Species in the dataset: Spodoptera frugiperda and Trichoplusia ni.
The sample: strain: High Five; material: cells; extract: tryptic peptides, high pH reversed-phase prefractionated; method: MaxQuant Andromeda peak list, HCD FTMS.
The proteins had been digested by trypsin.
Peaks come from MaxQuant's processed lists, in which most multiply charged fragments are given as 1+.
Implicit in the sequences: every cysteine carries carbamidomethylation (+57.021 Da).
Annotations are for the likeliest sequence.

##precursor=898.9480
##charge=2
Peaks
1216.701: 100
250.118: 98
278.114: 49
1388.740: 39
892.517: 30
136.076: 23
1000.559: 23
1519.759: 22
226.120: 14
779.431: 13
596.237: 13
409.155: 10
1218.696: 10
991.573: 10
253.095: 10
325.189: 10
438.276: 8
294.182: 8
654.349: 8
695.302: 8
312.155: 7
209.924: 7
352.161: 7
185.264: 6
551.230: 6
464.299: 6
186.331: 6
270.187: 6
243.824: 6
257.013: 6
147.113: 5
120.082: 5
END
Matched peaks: 147.113 = y(1)+; 294.182 = y(2)+; 779.431 = y(7)+; 892.517 = y(8)+; 991.573 = y(9)+; 1216.701 = y(11)+; 1388.740 = y(13)+; 278.114 = b(2)+; 409.155 = b(3)+; 250.118 = a(2)+; 226.120 = int(PQ); 325.189 = int(PQV); 654.349 = int(PQVISE); 120.082 = imm(F); 136.076 = imm(Y)
Likeliest peptide: NYMGDPQVISEVLGFK (prob. 99%)
Formula: C81H125N19O25S | Precursor mass error: -0.0 ppm | Backbone bonds with an ion: 8 of 15 | Neutral mass: 1795.881 Da | Residues whose order the peaks leave open: N1-Y2, G4-D5, P6-Q7, S10-G14